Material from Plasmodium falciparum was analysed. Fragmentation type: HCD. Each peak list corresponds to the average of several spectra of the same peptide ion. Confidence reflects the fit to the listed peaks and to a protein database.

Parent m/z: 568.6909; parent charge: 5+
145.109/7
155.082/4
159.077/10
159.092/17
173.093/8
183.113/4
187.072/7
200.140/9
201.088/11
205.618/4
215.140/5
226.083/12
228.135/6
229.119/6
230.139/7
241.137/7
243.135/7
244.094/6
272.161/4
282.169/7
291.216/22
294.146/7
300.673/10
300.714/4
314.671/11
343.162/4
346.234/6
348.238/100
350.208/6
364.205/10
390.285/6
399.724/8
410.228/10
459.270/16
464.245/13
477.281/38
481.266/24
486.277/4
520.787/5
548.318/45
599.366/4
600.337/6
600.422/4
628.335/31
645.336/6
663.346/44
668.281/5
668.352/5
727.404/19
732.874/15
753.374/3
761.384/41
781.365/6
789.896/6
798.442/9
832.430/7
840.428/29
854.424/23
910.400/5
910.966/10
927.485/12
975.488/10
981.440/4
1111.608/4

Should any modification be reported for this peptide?
Yes, the peptide has an iTRAQ 4-plex tag on the N-terminus and an iTRAQ 4-plex tag on K23.

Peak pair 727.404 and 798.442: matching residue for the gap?
Peak-to-peak difference 71.038; matches alanine (A), residue mass 71.037.

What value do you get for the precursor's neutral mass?
The value is 2838.418 Da, the product of (m/z − 1.00728) and 5.

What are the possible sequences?
- [iTRAQ4plex]-HQAFVAELASHEGWLENIDAEGK[iTRAQ4plex] (prob. 0.99)

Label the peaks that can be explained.
145.109: cleaved tag, 159.077: internal-AS, 159.092: imm W, 173.093: internal-AE-CO, 187.072: internal-EG, 200.140: internal-NI-CO, 201.088: internal-AE, 205.618: b2^2, 215.140: internal-EL-CO, 226.083: internal-EN-H2O, 228.135: internal-NI, 229.119: internal-ID, 230.139: y3-H2O^2, 241.137: b3^2, 243.135: internal-EL, 244.094: internal-EN, 272.161: internal-LAS, 282.169: b1, 291.216: y1, 314.671: b4^2, 343.162: internal-NID, 348.238: y2, 364.205: b5^2, 399.724: b6^2, 410.228: b2, 459.270: y3-H2O, 464.245: b7^2, 477.281: y3, 481.266: b3, 520.787: b8^2, 548.318: y4, 600.337: a4, 628.335: b4, 645.336: y5-H2O, 663.346: y5, 668.352: b11^2, 727.404: b5, 732.874: b12^2, 761.384: b13^2, 798.442: b6, 854.424: b14^2, 910.966: b15^2, 927.485: b7, 975.488: b16^2, 1111.608: b9